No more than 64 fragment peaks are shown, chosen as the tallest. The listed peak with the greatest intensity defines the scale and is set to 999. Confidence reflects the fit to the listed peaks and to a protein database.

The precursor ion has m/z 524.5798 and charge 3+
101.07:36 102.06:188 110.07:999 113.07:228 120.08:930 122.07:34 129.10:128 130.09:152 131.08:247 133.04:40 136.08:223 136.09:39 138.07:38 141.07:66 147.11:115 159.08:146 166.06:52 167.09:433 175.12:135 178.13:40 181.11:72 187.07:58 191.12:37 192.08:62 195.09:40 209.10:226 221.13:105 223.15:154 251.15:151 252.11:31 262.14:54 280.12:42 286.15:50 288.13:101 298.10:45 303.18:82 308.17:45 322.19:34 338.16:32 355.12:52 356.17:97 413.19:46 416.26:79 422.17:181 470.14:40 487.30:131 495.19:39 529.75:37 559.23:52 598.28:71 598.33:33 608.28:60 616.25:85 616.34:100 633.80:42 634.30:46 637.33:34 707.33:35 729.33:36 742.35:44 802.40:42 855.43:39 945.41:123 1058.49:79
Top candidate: GTFAHLSELH(cam)C(cam)DK, 0.50; GTFAHLSE(cam)LHC(cam)DK, 0.10; another sequence or form, 0.40
The fragments leave the site open.
Neutral mass: 1570.718 Da
Peak assignments under the best match:
101.07 36 ?
102.06 188 imm E
110.07 999 imm H
113.07 228 ?
120.08 930 imm F
122.07 34 ?
129.10 128 y1-18
130.09 152 y1-17
131.08 247 a2
133.04 40 imm C(cam)
136.08 223 ?
136.09 39 ?
138.07 38 ?
141.07 66 b2-18
147.11 115 y1
159.08 146 b2
166.06 52 ?
167.09 433 ?
175.12 135 ?
178.13 40 ?
181.11 72 internal AH-28
187.07 58 ?
191.12 37 ?
192.08 62 ?
195.09 40 ?
209.10 226 internal AH
221.13 105 ?
223.15 154 internal HL-28
251.15 151 internal HL
252.11 31 ?
262.14 54 y2
280.12 42 ?
286.15 50 ?
288.13 101 b3-18
298.10 45 ?
303.18 82 ?
308.17 45 internal LH(cam)
322.19 34 internal AHL
338.16 32 ?
355.12 52 internal H(cam)C(cam)
356.17 97 internal FAH
413.19 46 b8-18^2
416.26 79 ?
422.17 181 y3
470.14 40 internal H(cam)C(cam)D
487.30 131 ?
495.19 39 ?
529.75 37 y8^2
559.23 52 ?
598.28 71 y9^2
598.33 33 ?
608.28 60 ?
616.25 85 y4
616.34 100 ?
633.80 42 y10^2
634.30 46 y10^2+i
637.33 34 ?
707.33 35 y11^2
729.33 36 y5
742.35 44 ?
802.40 42 ?
855.43 39 ?
945.41 123 y7
1058.49 79 y8

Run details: The sample under study is from Rattus norvegicus. Digestion protease: trypsin.